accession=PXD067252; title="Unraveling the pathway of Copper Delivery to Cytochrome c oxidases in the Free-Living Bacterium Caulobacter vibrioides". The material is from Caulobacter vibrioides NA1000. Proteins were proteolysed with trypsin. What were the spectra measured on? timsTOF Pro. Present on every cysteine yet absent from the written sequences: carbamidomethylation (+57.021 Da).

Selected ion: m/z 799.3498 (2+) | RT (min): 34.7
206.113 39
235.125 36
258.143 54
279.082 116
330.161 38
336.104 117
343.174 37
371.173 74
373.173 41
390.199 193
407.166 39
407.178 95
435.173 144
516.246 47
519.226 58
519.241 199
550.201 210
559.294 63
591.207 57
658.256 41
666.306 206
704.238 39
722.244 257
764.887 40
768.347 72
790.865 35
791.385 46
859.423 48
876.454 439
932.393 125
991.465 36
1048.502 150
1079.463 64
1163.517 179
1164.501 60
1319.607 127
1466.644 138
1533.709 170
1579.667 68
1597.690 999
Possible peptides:
* MM[+15.9949]GVDGDPLFENEK (confidence 65%)
* M[+15.9949]MGVDGDPLFENEK (confidence 35%)
The site of the modification is ambiguous.
Source protein: Iron-sulfur cluster carrier protein (CCNA_02180, A0A0H3CBE0) | Organism: Caulobacter vibrioides
Peak annotations (first sequence): 258.143 is y2-H2O | 279.082 is b2 | 336.104 is b3 | 371.173 is b4-CH4SO | 373.173 is y3-NH3 | 390.199 is y3 | 407.178 is a4 | 435.173 is b4 | 516.246 is y9-NH3^2+ | 519.241 is y4 | 550.201 is b5 | 666.306 is y5 | 704.238 is b7-H2O | 722.244 is b7 | 859.423 is y7-NH3 | 876.454 is y7 | 932.393 is b9 | 991.465 is y8 | 1048.502 is y9 | 1079.463 is b10 | 1163.517 is y10 | 1319.607 is y12 | 1466.644 is y13 | 1597.690 is prec